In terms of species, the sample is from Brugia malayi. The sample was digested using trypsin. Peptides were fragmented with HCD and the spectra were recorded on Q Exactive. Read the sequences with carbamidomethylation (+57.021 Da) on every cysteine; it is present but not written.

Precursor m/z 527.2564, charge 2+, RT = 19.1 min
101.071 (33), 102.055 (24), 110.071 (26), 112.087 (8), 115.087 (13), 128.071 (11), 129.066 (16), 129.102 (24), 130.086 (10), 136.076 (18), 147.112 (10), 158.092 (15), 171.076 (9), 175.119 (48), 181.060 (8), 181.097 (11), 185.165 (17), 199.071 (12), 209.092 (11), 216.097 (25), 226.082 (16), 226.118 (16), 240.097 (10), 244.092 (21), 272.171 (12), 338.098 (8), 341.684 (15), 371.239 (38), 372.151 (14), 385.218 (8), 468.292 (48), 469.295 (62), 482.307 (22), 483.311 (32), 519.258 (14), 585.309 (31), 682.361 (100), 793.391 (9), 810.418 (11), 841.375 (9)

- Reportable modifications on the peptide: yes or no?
  No reportable modification.

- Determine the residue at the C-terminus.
  It is arginine (R).

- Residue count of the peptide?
  A total of 9 residues.

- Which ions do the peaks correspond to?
  175.119 is y1 +R, 585.309 is y5, 682.361 is y6 +P, 341.684 is y6(2+), 810.418 is y7 +Q, 244.092 is b2 +NE, 372.151 is b3 +Q, 158.092 is y1-NH3, 793.391 is y7-NH3, 226.082 is b2-H2O, 216.097 is a2, 101.071 is Imm-Q, 102.055 is Imm-E, 112.087 is Imm-R-NH3

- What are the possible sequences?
  NEQPPQNAR
Confidence: high

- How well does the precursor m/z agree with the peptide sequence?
  m/z (calc) = 527.2572; error = -1.6 ppm.

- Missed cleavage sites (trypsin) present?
  No missed cleavages.

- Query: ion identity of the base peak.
  That's y6 at m/z 682.361, in other words the last 6 residues (PPQNAR), charge 1+.

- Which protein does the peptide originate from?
  BMA-CCG-1, isoform a (bma-ccg-1, A0A0K0JR01), residues 151 to 159.